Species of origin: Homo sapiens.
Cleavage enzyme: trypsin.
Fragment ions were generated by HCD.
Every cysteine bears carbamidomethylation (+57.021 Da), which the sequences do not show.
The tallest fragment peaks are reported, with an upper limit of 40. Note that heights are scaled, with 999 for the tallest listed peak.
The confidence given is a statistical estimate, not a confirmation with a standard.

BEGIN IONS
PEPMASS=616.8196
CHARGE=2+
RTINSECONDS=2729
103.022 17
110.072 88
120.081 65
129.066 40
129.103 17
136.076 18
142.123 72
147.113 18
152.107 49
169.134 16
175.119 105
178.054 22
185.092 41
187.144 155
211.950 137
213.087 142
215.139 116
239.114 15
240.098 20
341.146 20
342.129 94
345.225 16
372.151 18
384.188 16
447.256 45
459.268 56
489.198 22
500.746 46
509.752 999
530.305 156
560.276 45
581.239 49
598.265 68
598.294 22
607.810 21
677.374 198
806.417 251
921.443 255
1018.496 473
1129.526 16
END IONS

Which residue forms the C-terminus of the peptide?
That is arginine (R).

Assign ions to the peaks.
120.081	imm(F)
175.119	y1+
185.092	int PD-CO
187.144	a2+
213.087	int PD
215.139	b2+
342.129	int PDE
345.225	y3+
459.268	y4+
489.198	int PDEF
500.746	y9-H2O++
509.752	y9++
530.305	y5+
560.276	y10++
607.810	precursor-H2O++
677.374	y6+
806.417	y7+
921.443	y8+
1018.496	y9+

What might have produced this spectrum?
LTPDEFANAVR (0.99)

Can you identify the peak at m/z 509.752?
m/z 509.752 represents y9++, namely the last 9 residues (PDEFANAVR), charge 2+.

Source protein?
DNA repair protein REV1 (REV1, Q9UBZ9), residues 585 to 595.

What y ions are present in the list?
y1, y3, y4, y5, y6, y7, y8, y9 and y10.

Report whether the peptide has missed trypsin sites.
No site was missed.